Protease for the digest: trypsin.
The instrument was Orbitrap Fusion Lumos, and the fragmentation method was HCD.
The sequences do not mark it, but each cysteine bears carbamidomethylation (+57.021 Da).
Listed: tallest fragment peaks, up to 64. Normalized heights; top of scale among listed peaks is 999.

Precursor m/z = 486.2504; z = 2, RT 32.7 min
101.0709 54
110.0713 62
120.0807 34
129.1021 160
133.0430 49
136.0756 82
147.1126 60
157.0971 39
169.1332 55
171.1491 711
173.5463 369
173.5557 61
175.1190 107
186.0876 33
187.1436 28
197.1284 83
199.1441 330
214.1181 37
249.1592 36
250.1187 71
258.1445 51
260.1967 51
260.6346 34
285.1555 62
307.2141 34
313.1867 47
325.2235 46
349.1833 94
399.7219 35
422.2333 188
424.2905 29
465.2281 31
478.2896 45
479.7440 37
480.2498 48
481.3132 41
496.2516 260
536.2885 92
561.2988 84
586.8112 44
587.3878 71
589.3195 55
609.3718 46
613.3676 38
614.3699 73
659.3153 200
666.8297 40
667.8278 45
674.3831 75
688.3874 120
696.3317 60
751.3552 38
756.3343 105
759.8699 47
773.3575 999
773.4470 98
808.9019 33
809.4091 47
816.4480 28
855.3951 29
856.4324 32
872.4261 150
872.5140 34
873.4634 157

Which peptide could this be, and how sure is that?
#1 VVNYFSSR (99%)

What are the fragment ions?
773.3575 [y6]; 171.1491 [a2]; 199.1441 [b2]; 496.2516 [y4]; 659.3153 [y5]; 872.4261 [y7]; 175.1190 [y1]; 756.3343 [y6-NH3]; 349.1833 [y3]; 136.0756 [immonium Y]; 313.1867 [b3]; 214.1181 [internal VN]; 120.0807 [immonium F]; 855.3951 [y7-NH3]
Looks chimeric with: VVVLGSGGVGK, charge 2, m/z 486.30; its peaks: 147.1126 [y1]; 561.2988 [y7]; 674.3831 [y8]; 773.4470 [y9]; 872.5140 [y10]